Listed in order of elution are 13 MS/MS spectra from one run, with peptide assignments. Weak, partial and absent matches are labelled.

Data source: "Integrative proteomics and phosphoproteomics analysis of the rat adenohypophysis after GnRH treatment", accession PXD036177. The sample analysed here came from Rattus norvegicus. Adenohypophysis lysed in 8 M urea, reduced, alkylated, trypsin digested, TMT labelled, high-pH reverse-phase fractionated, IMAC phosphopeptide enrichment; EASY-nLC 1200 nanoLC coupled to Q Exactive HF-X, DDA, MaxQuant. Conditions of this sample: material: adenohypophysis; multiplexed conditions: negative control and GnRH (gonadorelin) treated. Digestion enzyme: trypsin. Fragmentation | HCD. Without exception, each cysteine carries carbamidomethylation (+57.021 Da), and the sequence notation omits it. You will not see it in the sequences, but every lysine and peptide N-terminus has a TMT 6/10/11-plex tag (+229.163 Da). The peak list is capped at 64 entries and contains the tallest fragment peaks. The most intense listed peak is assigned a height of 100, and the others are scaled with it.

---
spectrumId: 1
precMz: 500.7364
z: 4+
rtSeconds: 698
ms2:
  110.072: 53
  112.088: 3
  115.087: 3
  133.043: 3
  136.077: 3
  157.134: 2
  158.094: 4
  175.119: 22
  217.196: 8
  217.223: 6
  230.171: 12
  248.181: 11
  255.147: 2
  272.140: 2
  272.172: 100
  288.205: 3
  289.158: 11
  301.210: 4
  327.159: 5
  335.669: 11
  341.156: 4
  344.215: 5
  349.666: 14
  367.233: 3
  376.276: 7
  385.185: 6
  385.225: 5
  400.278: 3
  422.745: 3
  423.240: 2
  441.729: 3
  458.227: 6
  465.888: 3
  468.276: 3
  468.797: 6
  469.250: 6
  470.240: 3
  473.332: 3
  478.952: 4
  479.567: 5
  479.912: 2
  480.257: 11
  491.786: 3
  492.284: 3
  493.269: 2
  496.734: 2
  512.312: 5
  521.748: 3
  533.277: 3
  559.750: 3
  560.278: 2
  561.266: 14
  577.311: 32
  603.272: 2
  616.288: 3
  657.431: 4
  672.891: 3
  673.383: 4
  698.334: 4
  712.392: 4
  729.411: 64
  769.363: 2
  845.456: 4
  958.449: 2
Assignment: CGNHAICNNH(+15.99)PGTFR - 70%; other - 30%
Labelled peaks: imm. H (110.07); imm. R-NH3 (112.09); imm. C(cam) (133.04); y_1-NH3 (158.09); y_1 (175.12); whole tag (230.17); y_5(2+) (289.16); b_4-NH3(2+) (341.16); b_4(2+) (349.67); b_5(2+) (385.19); y_3 (423.24); b_6(2+) (441.73); y_4 (480.26); b_7(2+) (521.75); a_3 (533.28); y_9(2+) (559.75); y_5-NH3 (560.28); b_3 (561.27); y_5 (577.31); y_10(2+) (616.29); b_4 (698.33); b_5 (769.36); y_8 (958.45)

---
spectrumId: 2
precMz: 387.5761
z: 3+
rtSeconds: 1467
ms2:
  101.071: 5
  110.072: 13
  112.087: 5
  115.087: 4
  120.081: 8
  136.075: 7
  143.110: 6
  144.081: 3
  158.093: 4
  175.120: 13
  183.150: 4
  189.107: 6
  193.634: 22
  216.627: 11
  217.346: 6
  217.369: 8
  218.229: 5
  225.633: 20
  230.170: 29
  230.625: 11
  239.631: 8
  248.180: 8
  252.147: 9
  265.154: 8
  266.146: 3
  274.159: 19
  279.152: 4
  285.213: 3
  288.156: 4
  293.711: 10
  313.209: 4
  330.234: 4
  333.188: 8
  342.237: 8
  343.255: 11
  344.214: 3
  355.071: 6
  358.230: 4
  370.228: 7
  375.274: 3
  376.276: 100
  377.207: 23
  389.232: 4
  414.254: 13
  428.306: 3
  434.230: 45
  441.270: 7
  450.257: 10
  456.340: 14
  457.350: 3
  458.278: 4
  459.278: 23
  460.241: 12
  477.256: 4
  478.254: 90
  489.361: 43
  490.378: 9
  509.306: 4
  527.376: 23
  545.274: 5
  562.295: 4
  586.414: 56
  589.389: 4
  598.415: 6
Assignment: LIAAQTGTR via the M+1 peak - 75%; other - 25%
Labelled peaks: imm. Q (101.07); imm. R-NH3 (112.09); y_1-NH3 (158.09); y_1 (175.12); whole tag (230.17); y_3 (333.19); b_1 (343.26); b_2 (456.34); b_3 (527.38); y_5-NH3 (545.27); y_5 (562.30); b_4 (598.42)

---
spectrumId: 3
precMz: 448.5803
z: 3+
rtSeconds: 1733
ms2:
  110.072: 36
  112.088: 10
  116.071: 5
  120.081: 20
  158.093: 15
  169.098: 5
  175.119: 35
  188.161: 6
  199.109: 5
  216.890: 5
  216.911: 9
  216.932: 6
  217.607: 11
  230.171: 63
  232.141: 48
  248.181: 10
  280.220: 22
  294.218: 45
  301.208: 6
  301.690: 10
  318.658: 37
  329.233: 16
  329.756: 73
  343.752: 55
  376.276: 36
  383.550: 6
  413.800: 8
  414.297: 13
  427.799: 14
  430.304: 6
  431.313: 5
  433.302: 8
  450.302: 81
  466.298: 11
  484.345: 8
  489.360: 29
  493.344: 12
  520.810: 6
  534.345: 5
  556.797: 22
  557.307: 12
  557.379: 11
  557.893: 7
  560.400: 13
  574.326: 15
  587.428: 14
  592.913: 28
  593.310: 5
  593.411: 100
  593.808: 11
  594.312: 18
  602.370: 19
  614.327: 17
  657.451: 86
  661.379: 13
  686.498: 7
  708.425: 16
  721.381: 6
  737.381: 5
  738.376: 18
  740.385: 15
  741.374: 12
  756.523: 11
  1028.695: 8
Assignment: VHIEIGPDGR and a sodium ion in place of a proton (+21.982 Da), position not fixed by the fragments - 90%
Labelled peaks: imm. H (110.07); imm. R-NH3 (112.09); y_1-NH3 (158.09); y_1 (175.12); whole tag (230.17); y_2 (232.14); y_6(2+) (318.66); b_2 (466.30); b_8(2+) (556.80); b_4 (708.43)

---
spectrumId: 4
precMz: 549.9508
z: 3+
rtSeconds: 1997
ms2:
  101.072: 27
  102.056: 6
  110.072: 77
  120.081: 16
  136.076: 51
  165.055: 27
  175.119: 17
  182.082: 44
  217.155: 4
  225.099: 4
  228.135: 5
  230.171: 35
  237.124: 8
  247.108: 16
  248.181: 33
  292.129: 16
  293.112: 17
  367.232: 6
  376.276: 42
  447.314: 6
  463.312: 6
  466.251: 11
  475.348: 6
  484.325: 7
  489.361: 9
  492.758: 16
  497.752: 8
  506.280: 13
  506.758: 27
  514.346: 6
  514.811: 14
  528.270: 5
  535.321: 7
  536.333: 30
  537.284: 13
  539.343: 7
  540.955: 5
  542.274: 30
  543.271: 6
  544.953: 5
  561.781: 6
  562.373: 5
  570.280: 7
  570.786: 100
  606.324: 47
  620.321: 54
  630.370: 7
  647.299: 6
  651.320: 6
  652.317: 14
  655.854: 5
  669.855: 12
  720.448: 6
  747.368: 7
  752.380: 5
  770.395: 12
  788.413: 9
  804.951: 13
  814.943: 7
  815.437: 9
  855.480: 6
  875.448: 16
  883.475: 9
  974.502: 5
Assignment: FEPGQSHAGVVQY - 99%
Error: +3.0 ppm
Explained intensity: 54%
Cleavages seen: 9 of 12
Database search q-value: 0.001
Labelled peaks: imm. Q (101.07); imm. E (102.06); imm. H (110.07); imm. F (120.08); imm. Y (136.08); y_1 (182.08); int SH (225.10); int VQ (228.14); whole tag (230.17); y_2-H2O (292.13); y_2-NH3 (293.11); b_7-H2O(2+) (497.75); b_2 (506.28); b_7(2+) (506.76); b_8(2+) (542.27); b_9-H2O(2+) (561.78); b_9(2+) (570.79); b_10(2+) (620.32); b_11(2+) (669.86); b_5 (788.41); b_6 (875.45)

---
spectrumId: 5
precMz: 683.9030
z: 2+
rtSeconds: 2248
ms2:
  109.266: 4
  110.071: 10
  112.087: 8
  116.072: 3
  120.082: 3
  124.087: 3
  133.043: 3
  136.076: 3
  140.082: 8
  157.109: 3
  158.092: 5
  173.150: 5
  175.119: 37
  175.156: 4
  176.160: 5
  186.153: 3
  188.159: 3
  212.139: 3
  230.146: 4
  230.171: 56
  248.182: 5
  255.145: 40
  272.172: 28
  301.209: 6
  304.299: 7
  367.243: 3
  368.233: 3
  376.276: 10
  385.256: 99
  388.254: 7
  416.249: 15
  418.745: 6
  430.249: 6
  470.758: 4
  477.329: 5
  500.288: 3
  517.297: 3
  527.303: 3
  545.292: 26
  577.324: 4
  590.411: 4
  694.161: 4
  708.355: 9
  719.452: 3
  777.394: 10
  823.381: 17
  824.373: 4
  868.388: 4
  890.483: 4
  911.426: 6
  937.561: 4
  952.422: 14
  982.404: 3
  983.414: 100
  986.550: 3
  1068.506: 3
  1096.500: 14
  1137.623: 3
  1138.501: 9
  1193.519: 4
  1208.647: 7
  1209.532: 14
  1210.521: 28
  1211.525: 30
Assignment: AEFAEITK - 90%
Error: +0.4 ppm
Explained intensity: 15%
Cleavages seen: 7 of 7
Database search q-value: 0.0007
Protein: Albumin (Alb, P02770)
Labelled peaks: imm. F (120.08); whole tag (230.17); b_1 (301.21); y_1 (376.28); b_2 (430.25); y_2 (477.33); b_3 (577.32); y_3 (590.41); y_4 (719.45); b_5 (777.39); b_6 (890.48); y_6 (937.56)

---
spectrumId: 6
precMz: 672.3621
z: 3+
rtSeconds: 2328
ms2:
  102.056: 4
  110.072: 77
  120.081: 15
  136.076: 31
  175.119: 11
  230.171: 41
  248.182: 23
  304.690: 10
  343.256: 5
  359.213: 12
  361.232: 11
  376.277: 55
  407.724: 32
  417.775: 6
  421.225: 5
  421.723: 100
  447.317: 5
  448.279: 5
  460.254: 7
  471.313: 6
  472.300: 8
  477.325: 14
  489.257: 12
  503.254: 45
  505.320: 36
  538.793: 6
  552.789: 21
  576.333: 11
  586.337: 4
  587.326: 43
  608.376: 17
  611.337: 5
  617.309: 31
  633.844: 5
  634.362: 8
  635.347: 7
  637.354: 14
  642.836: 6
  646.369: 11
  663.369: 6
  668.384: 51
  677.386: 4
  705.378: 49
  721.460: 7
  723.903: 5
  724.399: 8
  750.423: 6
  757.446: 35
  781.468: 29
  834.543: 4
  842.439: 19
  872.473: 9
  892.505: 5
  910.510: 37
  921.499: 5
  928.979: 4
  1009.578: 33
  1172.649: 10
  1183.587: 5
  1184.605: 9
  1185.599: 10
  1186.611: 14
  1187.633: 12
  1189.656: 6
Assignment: FAQEHYVELYEK via the M+1 peak - 99%
Explained intensity: 62%
Cleavages seen: 10 of 11
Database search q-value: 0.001
Labelled peaks: imm. E (102.06); imm. H (110.07); imm. F (120.08); imm. Y (136.08); whole tag (230.17); y_1 (376.28); b_5(2+) (421.72); b_2 (448.28); b_6(2+) (503.25); y_2 (505.32); b_7(2+) (552.79); b_3 (576.33); b_8(2+) (617.31); y_3 (668.38); a_4 (677.39); b_4 (705.38); y_4 (781.47); b_5 (842.44); y_5-H2O (892.51); y_5 (910.51); y_6 (1009.58); y_7 (1172.65)

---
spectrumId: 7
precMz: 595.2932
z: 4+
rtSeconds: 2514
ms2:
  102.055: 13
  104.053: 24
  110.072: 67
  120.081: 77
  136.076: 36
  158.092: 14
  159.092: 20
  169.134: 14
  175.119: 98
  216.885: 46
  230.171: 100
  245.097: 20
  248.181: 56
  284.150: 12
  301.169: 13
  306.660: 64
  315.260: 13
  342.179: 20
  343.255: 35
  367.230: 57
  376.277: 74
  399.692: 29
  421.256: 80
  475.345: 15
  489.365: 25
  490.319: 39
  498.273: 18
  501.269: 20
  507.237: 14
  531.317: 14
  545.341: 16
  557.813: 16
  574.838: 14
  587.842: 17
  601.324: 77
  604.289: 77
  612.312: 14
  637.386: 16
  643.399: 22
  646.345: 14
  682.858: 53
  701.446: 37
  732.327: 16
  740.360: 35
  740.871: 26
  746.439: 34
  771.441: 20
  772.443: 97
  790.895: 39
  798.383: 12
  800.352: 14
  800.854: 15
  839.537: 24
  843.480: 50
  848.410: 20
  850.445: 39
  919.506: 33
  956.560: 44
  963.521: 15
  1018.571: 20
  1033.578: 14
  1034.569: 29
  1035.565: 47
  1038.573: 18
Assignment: HMNADTDYSIAEAAFNK plus a sodium ion in place of a proton (+21.982 Da), site not determined - 90%
Protein: Maltose/maltodextrin-binding periplasmic protein (malE, P0AEX9)
Labelled peaks: imm. M (104.05); imm. H (110.07); imm. F (120.08); imm. Y (136.08); whole tag (230.17); b_3(2+) (306.66); b_4(2+) (342.18); b_1 (367.23); y_1 (376.28); b_5(2+) (399.69); y_2 (490.32); b_2 (498.27); y_7(2+) (501.27); y_8(2+) (557.81); y_9(2+) (601.32); b_3 (612.31); y_3 (637.39); y_10(2+) (682.86); y_11(2+) (740.36); y_12(2+) (790.90); b_5 (798.38); b_12(2+) (800.35); b_12(2+) M+1 (800.85); y_13(2+) (848.41)

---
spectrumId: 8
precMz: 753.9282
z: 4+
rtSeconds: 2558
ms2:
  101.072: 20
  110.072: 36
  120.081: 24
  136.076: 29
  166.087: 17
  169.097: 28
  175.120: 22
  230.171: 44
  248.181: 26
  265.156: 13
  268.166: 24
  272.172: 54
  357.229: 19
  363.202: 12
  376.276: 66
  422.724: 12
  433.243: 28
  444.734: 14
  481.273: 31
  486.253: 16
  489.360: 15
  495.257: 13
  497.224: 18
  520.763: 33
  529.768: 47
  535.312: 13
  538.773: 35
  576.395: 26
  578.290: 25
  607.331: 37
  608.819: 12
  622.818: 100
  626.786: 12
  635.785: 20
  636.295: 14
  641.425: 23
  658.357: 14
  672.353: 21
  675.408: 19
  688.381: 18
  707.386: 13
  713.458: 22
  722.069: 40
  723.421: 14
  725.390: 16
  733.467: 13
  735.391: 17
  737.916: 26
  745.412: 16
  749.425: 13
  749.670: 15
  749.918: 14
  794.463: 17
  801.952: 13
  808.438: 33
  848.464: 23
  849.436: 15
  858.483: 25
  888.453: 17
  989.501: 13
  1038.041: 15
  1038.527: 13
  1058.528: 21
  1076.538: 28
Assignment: SDKDLETQVIQLN(+0.98)EQVHSLK - 75%; SDKDLETQVIQLNEQ(+0.98)VHSLK - 5%; other - 20%
The peaks do not settle the modification site.
Labelled peaks (top candidate): imm. Q (101.07); imm. H (110.07); whole tag (230.17); y_4(2+) (357.23); y_1 (376.28); y_9(3+) (433.24); y_2 (489.36); y_7(2+) (535.31); y_3 (576.40); b_8(2+) (688.38); y_4 (713.46); b_9(2+) (737.92); precursor-H2O(4+) (749.43); precursor-NH3(4+) (749.67); precursor-NH3(4+) M+1 (749.92); b_10(2+) (794.46); b_11(2+) (858.48)

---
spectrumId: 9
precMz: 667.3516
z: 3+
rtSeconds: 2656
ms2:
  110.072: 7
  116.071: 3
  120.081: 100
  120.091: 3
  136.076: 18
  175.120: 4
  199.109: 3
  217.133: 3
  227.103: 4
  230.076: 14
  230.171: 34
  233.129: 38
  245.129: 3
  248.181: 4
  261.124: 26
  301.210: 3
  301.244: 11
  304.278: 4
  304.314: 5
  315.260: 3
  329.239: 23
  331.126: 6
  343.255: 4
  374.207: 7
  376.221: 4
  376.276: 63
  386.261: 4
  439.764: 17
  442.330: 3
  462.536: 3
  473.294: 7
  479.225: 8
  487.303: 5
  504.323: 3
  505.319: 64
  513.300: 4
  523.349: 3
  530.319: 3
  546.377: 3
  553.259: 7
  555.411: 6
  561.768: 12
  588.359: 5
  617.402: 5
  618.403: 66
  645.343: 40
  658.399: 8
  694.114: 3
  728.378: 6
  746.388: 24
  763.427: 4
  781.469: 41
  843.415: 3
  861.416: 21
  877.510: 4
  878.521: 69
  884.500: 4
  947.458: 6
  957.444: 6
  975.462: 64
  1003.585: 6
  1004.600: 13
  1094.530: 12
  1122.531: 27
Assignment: VGSGDTN(+0.98)NFPYLEK - 98%
Error: +1.3 ppm
Explained intensity: 84%
Cleavages seen: 13 of 13
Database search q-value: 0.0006
Labelled peaks: imm. F (120.08); imm. Y (136.08); int FP-CO (217.13); int N(+0.98)N (230.08); whole tag (230.17); int PY-CO (233.13); int FP (245.13); int PY (261.12); a_1 (301.24); b_1 (329.24); int TN(+0.98)N (331.13); int PYL (374.21); y_1 (376.28); b_2 (386.26); y_5(2+) (439.76); b_3 (473.29); y_2 (505.32); y_6(2+) (513.30); b_4 (530.32); y_3 (618.40); b_5 (645.34); b_6-H2O (728.38); b_6 (746.39); y_4 (781.47); b_7-H2O (843.42); b_7 (861.42); y_5 (878.52); b_8-H2O (957.44); b_8 (975.46); a_9 (1094.53); b_9 (1122.53)

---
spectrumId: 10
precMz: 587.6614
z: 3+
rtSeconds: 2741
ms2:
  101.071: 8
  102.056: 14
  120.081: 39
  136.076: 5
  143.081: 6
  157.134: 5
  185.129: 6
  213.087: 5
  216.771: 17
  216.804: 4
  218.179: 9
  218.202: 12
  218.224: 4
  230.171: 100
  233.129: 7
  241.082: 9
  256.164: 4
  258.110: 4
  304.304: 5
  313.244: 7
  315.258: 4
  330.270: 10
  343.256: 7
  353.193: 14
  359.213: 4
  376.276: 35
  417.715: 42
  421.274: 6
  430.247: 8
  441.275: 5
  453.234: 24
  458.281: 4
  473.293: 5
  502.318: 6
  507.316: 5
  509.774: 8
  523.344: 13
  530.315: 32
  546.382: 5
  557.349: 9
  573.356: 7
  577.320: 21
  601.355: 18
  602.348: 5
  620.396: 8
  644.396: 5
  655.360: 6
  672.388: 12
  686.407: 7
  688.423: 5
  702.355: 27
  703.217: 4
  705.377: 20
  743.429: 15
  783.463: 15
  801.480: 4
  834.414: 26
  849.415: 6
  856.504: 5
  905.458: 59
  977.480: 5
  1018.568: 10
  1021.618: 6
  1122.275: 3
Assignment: EAFQEALAAAGD(-18.01)K - 90%
Error: +6.4 ppm
Explained intensity: 53%
Cleavages seen: 12 of 12
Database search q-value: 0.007
Labelled peaks: imm. Q (101.07); imm. E (102.06); imm. F (120.08); whole tag (230.17); int ALA (256.16); b_1 (359.21); y_1 (376.28); b_2 (430.25); y_2 (473.29); y_3 (530.32); b_3 (577.32); y_4 (601.36); y_5-NH3 (655.36); y_5 (672.39); b_4 (705.38); y_6 (743.43); b_5 (834.41); y_7 (856.50); b_6 (905.46)

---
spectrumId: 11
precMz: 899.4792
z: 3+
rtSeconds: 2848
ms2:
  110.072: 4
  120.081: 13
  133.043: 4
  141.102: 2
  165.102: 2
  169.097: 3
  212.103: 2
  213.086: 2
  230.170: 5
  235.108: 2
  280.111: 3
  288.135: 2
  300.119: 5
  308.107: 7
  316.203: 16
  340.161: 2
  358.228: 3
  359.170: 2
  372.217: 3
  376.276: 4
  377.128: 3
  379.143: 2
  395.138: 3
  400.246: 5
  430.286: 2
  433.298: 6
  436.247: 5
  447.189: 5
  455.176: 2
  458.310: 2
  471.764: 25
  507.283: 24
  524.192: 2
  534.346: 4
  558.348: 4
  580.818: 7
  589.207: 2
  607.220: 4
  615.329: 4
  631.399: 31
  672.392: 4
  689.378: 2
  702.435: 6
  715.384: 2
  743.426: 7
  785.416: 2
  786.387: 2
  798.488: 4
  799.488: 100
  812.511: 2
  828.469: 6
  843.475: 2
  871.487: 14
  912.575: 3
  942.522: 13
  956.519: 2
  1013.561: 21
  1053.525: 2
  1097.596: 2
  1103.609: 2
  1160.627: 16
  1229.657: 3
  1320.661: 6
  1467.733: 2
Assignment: SIQNAQAAFCFSETIPAPTGK - 99%
Error: +4.2 ppm
Explained intensity: 69%
Cleavages seen: 17 of 20
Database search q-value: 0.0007
Protein: Somatotropin (Gh1, P01244)
Labelled peaks: imm. F (120.08); imm. C(cam) (133.04); int PA-CO (141.10); int PA (169.10); whole tag (230.17); int FS (235.11); int FC-CO (280.11); int FC (308.11); y_4(2+) (316.20); y_1 (376.28); int CFS-H2O (377.13); int AFC (379.14); int CFS (395.14); y_6(2+) (400.25); b_2 (430.29); y_2 (433.30); int FCF (455.18); y_3 (534.35); b_3 (558.35); y_4 (631.40); b_4 (672.39); y_5 (702.44); b_5 (743.43); y_6 (799.49); b_6 (871.49); y_7 (912.58); b_7 (942.52); b_8 (1013.56); b_9 (1160.63); b_10 (1320.66); b_11 (1467.73)

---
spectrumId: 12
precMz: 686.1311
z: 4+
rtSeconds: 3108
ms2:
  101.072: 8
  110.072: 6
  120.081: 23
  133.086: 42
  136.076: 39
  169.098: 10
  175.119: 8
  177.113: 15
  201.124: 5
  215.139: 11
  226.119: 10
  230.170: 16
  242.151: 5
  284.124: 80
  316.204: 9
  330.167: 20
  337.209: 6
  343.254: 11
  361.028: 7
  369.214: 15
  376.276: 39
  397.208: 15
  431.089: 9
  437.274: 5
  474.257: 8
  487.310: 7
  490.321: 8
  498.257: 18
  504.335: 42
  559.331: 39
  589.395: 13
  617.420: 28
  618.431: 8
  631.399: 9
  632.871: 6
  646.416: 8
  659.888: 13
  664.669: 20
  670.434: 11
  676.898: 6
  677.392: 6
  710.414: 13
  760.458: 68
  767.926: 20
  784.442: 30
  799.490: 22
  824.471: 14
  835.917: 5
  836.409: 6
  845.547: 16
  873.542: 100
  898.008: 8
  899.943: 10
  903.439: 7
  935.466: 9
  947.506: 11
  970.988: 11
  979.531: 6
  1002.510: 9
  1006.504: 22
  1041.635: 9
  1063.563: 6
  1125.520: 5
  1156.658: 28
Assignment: none found

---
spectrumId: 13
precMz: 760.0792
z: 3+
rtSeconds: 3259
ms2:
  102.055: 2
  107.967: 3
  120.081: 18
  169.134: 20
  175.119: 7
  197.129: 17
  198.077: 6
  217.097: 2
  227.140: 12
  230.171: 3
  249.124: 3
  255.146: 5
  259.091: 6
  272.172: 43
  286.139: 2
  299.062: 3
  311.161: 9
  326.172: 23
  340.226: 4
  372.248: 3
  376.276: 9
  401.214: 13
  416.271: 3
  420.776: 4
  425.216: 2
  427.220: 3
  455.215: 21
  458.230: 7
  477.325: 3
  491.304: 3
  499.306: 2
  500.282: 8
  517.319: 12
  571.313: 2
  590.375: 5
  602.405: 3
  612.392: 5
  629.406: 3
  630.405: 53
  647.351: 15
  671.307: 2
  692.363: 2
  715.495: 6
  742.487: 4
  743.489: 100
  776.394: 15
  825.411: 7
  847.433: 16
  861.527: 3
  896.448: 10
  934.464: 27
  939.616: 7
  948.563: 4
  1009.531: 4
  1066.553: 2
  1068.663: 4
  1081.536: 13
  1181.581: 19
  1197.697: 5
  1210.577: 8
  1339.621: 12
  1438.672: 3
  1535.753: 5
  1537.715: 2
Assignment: SVTLIPVEEFSAEFVEPR - 99%
Error: +2.7 ppm
Explained intensity: 77%
Cleavages seen: 16 of 17
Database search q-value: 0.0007
Protein: Laminin subunit alpha-5 (Lama5, F1MAN8)
Labelled peaks: imm. E (102.06); imm. F (120.08); int PV-CO (169.13); y_1 (175.12); int PV (197.13); whole tag (230.17); y_2-NH3 (255.15); int EE (259.09); y_2 (272.17); int PVE (326.17); y_3 (401.21); b_2 (416.27); int PVEE (455.22); b_3-H2O (499.31); y_4 (500.28); b_3 (517.32); a_4 (602.41); b_4-H2O (612.39); b_4 (630.41); y_5 (647.35); a_5 (715.50); b_5 (743.49); y_6 (776.39); y_7 (847.43); y_8 (934.46); b_7 (939.62); b_8 (1068.66); y_9 (1081.54); b_9 (1197.70); y_10 (1210.58); y_11 (1339.62); y_12 (1438.67); y_13 (1535.75)